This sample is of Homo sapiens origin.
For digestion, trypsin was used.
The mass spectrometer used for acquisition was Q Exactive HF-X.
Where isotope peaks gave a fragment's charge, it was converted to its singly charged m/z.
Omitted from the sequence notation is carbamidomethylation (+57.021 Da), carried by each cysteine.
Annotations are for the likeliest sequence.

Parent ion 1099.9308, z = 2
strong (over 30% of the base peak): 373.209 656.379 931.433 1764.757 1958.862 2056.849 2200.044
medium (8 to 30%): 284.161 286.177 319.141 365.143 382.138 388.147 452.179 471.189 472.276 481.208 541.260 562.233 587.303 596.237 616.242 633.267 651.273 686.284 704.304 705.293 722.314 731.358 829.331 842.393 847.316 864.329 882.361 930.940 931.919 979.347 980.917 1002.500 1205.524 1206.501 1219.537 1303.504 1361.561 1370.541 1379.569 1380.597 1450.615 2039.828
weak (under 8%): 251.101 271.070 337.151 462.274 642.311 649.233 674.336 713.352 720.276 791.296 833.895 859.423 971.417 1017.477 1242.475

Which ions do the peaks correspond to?
y2 +T[+79.9663]A	271.070
y4 +SL	471.189
y8	829.331
b4	365.143
b5 +S	452.179
b7 +QA	651.273
b8 +A	722.314
b13	1242.475
b14 +Q	1370.541
y3-H3PO4	286.177
y4-H3PO4	373.209
y5-H3PO4	472.276
y6-H3PO4	587.303
y7-H3PO4	674.336
y8-H3PO4	731.358
y9-H3PO4	859.423
y11-H3PO4	1017.477
y13-H3PO4	1219.537
y14-H3PO4	1379.569
y15-H3PO4	1450.615
b6-H2O	562.233
b7-H2O	633.267
b8-H2O	704.304
b8-NH3	705.293
b9-H2O	864.329
a4	337.151
internal SLT[+79.9663]	382.138
internal QGSD	388.147
internal VSLT[+79.9663]	481.208

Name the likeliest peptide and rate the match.
GGSYSQAACSDSAQGSDVSLT[+79.9663]A (good, 90%); else GGSYSQAACSDSAQGSDVS[+79.9663]LTA (speculative, 5%)

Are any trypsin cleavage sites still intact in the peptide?
The peptide contains none.

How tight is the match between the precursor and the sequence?
The calculated m/z equals 1099.9308; accordingly, the error equals 0.0 ppm.

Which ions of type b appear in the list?
b4, b5, b7, b8, b13 and b14.

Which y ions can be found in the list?
y2, y4 and y8.